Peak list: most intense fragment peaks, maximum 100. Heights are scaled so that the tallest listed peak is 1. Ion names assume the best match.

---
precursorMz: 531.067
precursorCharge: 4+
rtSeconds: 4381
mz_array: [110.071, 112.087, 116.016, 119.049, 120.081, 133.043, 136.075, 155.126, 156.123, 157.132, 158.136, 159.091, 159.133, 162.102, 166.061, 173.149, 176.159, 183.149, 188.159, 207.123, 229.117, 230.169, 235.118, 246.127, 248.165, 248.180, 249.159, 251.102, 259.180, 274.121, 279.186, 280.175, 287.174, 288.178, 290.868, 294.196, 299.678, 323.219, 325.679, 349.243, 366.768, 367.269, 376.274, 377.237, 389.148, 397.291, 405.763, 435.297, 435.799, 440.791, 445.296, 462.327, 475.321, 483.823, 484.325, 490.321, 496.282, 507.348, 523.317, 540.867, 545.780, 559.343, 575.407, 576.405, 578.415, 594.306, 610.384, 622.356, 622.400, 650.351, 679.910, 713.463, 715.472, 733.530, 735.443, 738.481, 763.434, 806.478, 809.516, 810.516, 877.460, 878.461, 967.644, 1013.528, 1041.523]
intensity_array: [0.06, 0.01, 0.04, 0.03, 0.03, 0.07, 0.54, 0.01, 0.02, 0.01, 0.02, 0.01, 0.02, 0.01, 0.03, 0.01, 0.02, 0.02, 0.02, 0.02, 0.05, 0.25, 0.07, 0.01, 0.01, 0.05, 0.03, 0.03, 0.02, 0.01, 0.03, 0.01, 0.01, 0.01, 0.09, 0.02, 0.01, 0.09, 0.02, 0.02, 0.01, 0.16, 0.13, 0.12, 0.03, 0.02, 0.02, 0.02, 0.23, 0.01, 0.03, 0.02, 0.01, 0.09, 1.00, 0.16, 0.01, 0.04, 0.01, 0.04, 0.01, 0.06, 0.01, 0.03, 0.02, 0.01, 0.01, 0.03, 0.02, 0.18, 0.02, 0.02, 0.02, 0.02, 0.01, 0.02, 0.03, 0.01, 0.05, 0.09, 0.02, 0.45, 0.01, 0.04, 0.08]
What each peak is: y(1) +K(tmt) (376.274) | y(2) +K(tmt) (733.530) | y(2)(2+) (367.269) | y(3)(2+) +H (435.799) | y(3)(3+) (290.868) | y(4) +P (967.644) | y(4)(2+) (484.325) | y(4)(3+) (323.219) | y(5)(2+) +I (540.867) | y(6)(2+) +Y (622.400) | y(7)(2+) +D (679.910) | b(1) +(tmt)-F (377.237) | b(2) +L (490.321) | b(3) +C(cam) (650.351) | b(4) +L (763.434) | b(5) +D (878.461) | b(6) +Y (1041.523) | a(1) (349.243) | a(2) (462.327) | a(3) (622.356) | a(4) (735.443) | a(6) (1013.528) | PH-CO internal (207.123) | LD internal (229.117) | PH internal (235.118) | LC(cam)-CO internal (246.127) | LC(cam) internal (274.121) | C(cam)LD internal (389.148) | imm. H (110.071) | imm. F (120.081) | imm. C(cam) (133.043) | imm. Y (136.075) | tag ion (230.169)
Proposed sequence: (tmt)-FLC(cam)LDYIPHK(tmt)K(tmt)
Certainty: very high
Chemical formula: C92[13C]12H164N19[15N]3O22S; From protein: Caspase-8 (Casp8, O89110); Position in protein: 24-34; Observed mass: 2120.239 Da; Residues the ladder does not order: none

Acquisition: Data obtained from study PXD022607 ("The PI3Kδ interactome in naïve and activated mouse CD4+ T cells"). The sample was sourced from Mus musculus. The sample: material: CD4+ T cell blasts; extract: streptavidin affinity purification; mixed: p110δ-AviTag vs control pull-down, unstimulated vs TCR-stimulated. Proteins were proteolysed with trypsin. MS2 spectra: HCD, acquired on Q Exactive Plus.